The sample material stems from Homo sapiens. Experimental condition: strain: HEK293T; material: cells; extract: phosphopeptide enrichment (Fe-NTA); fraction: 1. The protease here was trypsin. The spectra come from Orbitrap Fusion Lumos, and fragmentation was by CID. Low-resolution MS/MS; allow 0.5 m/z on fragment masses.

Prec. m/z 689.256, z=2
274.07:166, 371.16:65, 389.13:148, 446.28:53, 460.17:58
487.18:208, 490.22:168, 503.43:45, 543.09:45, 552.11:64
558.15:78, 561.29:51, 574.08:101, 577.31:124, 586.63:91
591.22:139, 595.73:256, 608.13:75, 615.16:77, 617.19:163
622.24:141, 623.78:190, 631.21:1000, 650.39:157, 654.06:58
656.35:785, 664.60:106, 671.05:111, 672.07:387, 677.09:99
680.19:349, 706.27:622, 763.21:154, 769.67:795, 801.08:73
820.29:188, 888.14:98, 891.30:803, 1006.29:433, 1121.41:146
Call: [+229.1629]-MESEGGADDS[+79.9663]A
Assignment confidence: 0.99
Alternatives: nothing close
Formula: C47[13C]4H82N12[15N]O27PS
Backbone bonds with an ion: 8 of 10
Neutral mass: 1376.497 Da
Cleavage: one end was not made by the enzyme
Stretches of unproven order: M1-E2, S10-A11
What each peak is: 487.18 [y4] | 558.15 [y5] | 615.16 [y6] | 672.07 [y7] | 801.08 [y8] | 888.14 [y9] | 490.22 [b2] | 577.31 [b3] | 706.27 [b4] | 763.21 [b5] | 820.29 [b6] | 891.30 [b7] | 1006.29 [b8] | 1121.41 [b9] | 274.07 [y3-H3PO4] | 389.13 [y4-H3PO4] | 460.17 [y5-H3PO4] | 574.08 [y7-H3PO4] | 654.06 [y7-H2O] | 680.19 [p-H2O++]